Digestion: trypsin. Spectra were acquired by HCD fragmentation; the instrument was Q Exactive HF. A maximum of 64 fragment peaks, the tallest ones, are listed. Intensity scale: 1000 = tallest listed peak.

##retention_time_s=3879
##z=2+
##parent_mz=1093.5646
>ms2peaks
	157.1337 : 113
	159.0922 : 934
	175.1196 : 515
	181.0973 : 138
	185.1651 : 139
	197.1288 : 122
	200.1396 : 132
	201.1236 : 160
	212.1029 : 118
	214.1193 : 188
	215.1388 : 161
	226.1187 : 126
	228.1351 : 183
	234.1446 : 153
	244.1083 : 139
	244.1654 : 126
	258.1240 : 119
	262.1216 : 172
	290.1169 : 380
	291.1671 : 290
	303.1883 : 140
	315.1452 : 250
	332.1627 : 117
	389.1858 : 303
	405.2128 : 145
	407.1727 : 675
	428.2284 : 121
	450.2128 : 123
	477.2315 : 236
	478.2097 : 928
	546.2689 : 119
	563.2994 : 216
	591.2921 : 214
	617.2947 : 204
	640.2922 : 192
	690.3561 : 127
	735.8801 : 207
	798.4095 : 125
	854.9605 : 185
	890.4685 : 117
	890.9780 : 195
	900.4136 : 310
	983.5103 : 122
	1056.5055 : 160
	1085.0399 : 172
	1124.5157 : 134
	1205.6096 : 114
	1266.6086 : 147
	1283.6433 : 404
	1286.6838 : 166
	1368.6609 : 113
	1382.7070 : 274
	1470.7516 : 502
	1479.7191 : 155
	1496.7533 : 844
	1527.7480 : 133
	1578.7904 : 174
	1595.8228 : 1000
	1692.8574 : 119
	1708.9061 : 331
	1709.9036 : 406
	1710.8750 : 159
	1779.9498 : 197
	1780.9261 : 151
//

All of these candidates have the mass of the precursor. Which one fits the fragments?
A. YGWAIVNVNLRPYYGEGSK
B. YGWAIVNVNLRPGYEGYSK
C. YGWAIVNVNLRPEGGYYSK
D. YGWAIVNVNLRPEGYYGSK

Answer A: YGWAIVNVNLRPYYGEGSK. The counts of b and y ions that match are 22 for A, 18 for B, 19 for C and 20 for D.

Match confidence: very strong
Explained peaks: 159.0922 -> W immonium, 200.1396 -> NL-CO internal, 214.1193 -> VN internal, 228.1351 -> NL internal, 234.1446 -> y2, 244.1083 -> GW internal, 258.1240 -> WA internal, 291.1671 -> y3, 315.1452 -> GWA internal, 407.1727 -> b3, 428.2284 -> GWAI internal, 450.2128 -> a4, 477.2315 -> y5, 478.2097 -> b4, 563.2994 -> a5, 591.2921 -> b5, 640.2922 -> y6, 690.3561 -> b6, 798.4095 -> y14 2+, 854.9605 -> y15 2+, 890.4685 -> y16 2+, 890.9780 -> y16 2+ 13C, 900.4136 -> y8, 983.5103 -> y17 2+, 1056.5055 -> y9, 1085.0399 -> p-NH3 2+, 1266.6086 -> y11-NH3, 1283.6433 -> y11, 1286.6838 -> b11, 1382.7070 -> y12, 1479.7191 -> y13-NH3, 1496.7533 -> y13, 1578.7904 -> y14-NH3, 1595.8228 -> y14, 1692.8574 -> b14-NH3, 1708.9061 -> y15, 1709.9036 -> b14, 1779.9498 -> y16